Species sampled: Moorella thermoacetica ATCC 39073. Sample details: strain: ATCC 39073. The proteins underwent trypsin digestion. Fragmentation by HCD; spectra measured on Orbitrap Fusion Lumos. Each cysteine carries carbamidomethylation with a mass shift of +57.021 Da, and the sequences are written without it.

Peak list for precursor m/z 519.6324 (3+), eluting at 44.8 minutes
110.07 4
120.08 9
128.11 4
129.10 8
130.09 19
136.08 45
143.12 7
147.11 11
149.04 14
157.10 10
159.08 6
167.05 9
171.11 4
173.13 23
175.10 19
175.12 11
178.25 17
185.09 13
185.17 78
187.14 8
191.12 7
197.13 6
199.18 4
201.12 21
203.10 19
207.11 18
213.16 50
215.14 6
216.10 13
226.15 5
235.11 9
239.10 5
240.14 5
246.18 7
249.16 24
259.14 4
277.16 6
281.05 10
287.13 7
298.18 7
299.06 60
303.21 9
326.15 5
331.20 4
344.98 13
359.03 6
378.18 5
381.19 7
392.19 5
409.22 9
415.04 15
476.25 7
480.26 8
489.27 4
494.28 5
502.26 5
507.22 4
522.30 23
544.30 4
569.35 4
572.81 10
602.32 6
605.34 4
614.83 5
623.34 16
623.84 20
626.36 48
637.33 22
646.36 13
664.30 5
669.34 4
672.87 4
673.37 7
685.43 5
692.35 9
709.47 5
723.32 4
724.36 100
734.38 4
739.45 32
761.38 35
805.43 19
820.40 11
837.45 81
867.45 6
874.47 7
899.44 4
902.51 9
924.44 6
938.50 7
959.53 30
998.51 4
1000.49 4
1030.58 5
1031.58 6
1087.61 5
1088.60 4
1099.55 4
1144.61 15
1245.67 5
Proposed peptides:
#1 VLVTGGAGYIGSHVVK (very high)
Monoisotopic mass: 1555.8722 Da
Mass error: +2.0 ppm
Explained intensity: 37%
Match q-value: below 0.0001
Precursor neutral mass: 1555.875 Da
What each peak is:
185.17,a2
213.16,b2
626.36,y6
136.08,immonium Y
739.45,y7
959.53,y9
173.13,y3++
623.84,y13++ isotope
130.09,y1-NH3
623.34,y13++
1144.61,y12
216.10,int. TGG
147.11,y1
572.81,y12++
902.51,y8
480.26,y9++
129.10,y1-H2O
246.18,y2
287.13,int. TGGA
381.19,int. GSHV
1031.58,y10 isotope
1087.61,y11
1245.67,y13
1030.58,y10
569.35,y5
110.07,immonium H
544.30,y11++
672.87,y14++
Probably co-isolated: TTISDIYAR, 2+, precursor 520.27. Ions: y1 175.12, b2 203.10, y3 409.22, y4 522.30, y5 637.33, y6 724.36, y7 837.45, y8 938.50